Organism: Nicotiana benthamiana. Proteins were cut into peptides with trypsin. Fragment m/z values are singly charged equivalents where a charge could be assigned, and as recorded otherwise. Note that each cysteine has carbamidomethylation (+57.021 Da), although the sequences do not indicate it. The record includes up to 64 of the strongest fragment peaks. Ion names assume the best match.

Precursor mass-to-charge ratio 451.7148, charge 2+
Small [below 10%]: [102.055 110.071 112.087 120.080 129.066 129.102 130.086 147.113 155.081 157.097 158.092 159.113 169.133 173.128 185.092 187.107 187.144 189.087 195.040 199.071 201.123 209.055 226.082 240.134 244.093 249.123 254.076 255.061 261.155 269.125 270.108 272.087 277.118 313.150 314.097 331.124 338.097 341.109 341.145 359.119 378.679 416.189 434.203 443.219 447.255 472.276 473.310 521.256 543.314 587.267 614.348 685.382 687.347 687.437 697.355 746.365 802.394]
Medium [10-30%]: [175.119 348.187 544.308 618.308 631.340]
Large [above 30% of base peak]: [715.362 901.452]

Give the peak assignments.
147.113 y1+ +K | 261.155 y2+ +N | 348.187 y3+ +S | 447.255 y4+ +V | 544.308 y5+ +P | 631.340 y6+ +S | 746.365 y7+ +D | 272.087 b2+ +[+42.0106]-ND | 359.119 b3+ +S | 129.102 y1-H2O+ | 130.086 y1-NH3+ | 254.076 b2-H2O+ | 255.061 b2-NH3+ | 341.109 b3-H2O+ | 129.066 a1+ | 244.093 a2+ | 331.124 a3+

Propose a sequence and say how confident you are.
[+42.0106]-NDSPVSNK (confidence 0.85)